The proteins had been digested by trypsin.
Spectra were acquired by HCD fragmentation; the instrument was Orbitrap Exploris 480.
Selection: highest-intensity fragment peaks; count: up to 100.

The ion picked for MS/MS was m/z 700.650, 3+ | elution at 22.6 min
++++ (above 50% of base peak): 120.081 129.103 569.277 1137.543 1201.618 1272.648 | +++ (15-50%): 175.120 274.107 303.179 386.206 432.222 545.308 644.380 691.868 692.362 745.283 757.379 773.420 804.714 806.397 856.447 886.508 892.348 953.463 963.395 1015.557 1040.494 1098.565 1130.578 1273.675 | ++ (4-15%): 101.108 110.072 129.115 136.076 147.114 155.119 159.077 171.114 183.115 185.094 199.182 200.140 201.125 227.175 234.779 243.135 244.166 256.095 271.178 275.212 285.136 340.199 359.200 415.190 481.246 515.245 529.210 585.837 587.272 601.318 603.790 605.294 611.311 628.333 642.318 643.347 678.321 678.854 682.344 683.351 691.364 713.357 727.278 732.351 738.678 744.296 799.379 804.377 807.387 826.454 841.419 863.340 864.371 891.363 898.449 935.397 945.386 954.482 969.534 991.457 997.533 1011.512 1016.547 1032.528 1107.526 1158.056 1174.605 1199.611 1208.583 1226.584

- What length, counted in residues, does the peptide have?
  A total of 18 residues.

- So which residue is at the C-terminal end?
  It is lysine (K).

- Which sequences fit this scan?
  HFEN(+0.98)SEFAPSFDSEEAKK
Assignment confidence: fairly confident

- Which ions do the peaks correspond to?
  K immonium (101.108) | H immonium (110.072) | F immonium (120.081) | y1-H2O+ (129.103) | y1+ (147.114) | y2+ (275.212) | b2+ (285.136) | b4+ (529.210) | y10++ (569.277) | y12++ (678.321) | y6+ (691.364) | b6-H2O+ (727.278) | b6+ (745.283) | y7+ (806.397) | b7+ (892.348) | a8+ (935.397) | b8-H2O+ (945.386) | y8+ (953.463) | b8+ (963.395) | y9+ (1040.494) | y10+ (1137.543) | y11+ (1208.583)

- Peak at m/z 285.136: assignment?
  The m/z 285.136 peak is b2+, meaning the first 2 residues (HF), charge 1+.

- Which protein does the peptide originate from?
  cytochrome-c3 hydrogenase (C3Y92_13765, A0A4P6HM32, Solidesulfovibrio carbinolicus), residues 242 to 259.

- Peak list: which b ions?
  b2, b4, b6, b7 and b8.